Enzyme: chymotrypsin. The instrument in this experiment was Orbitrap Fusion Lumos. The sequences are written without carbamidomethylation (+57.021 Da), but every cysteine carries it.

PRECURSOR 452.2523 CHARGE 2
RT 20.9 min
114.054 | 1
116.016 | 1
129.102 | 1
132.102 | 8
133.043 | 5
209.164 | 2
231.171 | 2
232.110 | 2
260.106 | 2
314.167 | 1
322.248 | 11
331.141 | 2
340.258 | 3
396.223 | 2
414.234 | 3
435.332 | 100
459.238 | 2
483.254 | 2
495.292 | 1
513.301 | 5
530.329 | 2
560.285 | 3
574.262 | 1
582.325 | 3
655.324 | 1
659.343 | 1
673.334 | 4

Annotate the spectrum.
114.054: b1
132.102: y1
133.043: C(cam) immonium
231.171: y2
396.223: b4-H2O
414.234: b4
495.292: b5-H2O
513.301: b5
655.324: b6-H2O
673.334: b6

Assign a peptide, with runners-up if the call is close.
[+42.0106]-ATKAVCVL (prob. 0.85)

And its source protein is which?
Superoxide dismutase [Cu-Zn] (SOD1, P00441), residues 2 to 9.

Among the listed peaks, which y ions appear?
y1 and y2.

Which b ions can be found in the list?
b1, b4, b5 and b6.